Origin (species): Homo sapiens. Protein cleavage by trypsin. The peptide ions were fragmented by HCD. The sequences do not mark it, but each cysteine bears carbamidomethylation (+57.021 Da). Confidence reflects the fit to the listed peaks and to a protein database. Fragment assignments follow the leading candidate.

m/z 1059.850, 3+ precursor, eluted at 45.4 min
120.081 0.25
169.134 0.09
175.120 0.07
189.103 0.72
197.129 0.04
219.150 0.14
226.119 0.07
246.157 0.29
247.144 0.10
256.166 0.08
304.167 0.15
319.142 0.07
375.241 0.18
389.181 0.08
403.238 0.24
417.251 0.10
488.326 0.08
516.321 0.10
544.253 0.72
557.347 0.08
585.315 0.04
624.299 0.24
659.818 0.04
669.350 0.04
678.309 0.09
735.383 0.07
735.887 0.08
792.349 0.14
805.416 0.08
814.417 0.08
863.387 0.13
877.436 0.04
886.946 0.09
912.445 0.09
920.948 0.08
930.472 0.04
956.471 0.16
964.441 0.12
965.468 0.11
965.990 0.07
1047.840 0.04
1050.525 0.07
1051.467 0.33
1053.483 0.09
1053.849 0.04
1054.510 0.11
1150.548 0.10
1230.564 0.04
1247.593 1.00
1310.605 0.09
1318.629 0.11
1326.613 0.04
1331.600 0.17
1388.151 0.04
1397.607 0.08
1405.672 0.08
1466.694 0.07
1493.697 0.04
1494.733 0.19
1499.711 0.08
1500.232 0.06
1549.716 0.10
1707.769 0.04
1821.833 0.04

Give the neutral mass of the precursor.
The calculation (m/z − 1.00728) × 3 returns 3176.528 Da.

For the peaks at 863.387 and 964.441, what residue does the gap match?
The gap comes to 101.054. The residue that fits is threonine (T), residue mass 101.048.

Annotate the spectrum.
120.081 F immonium, 169.134 int. PV-CO, 175.120 y1, 197.129 int. PV, 226.119 int. PQ, 246.157 y2, 256.166 int. VGV, 389.181 int. PQY, 624.299 y12^2, 659.818 y13^2, 678.309 y6, 735.887 b13^2, 792.349 y7, 863.387 y8, 886.946 b17^2, 964.441 y9, 1051.467 y10, 1053.849 precursor-H2O^3, 1150.548 y11, 1230.564 y12-NH3, 1247.593 y12, 1310.605 y26^2, 1318.629 y13, 1405.672 y14, 1466.694 b29^2, 1493.697 b30-NH3^2, 1494.733 y30^2, 1549.716 y16, 1707.769 y18, 1821.833 y19

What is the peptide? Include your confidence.
[Acetyl]-FVGVIPQYHSSVNSAGSSAPVSTANSTEDAR
Certainty: 99%
Could also be: n/a

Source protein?
Raftlin (RFTN1, Q14699), residues 158 to 188.